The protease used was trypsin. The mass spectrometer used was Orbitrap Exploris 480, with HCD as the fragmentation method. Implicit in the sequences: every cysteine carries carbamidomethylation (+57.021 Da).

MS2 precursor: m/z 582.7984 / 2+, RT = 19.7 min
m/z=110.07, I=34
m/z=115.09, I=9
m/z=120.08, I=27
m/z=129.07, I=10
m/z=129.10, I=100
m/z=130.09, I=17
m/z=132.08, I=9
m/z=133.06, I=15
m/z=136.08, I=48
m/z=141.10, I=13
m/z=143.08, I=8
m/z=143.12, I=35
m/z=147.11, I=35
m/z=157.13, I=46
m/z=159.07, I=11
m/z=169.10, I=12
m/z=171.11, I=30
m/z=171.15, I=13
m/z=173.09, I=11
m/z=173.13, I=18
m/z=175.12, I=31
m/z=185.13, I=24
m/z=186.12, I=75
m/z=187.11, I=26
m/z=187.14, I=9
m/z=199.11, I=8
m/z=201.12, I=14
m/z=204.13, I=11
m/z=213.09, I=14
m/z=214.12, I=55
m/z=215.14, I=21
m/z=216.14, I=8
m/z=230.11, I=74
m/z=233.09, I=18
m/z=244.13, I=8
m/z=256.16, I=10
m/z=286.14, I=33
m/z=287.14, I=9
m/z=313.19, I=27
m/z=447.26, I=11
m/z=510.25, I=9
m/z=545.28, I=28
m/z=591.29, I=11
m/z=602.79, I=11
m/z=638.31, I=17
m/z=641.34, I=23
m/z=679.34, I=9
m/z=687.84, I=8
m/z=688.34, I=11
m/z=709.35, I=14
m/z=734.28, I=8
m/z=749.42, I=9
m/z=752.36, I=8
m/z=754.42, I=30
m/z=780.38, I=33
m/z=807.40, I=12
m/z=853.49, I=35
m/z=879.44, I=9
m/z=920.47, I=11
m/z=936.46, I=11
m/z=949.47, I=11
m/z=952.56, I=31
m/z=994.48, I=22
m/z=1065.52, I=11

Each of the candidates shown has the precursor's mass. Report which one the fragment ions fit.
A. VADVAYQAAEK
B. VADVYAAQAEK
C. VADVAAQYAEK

VADVAAQYAEK, option C. For the b and y ions, the match counts are 8 for A, 7 for B and 10 for C.

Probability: 99%
Ion assignments: 129.10 y1-H2O+, 136.08 imm Y, 143.12 a2+, 147.11 y1+, 286.14 b3+, 780.38 y7+, 171.11 b2+, 994.48 y9+, 130.09 y1-NH3+, 638.31 y5+, 709.35 y6+, 1065.52 y10+, 879.44 y8+, 510.25 y4+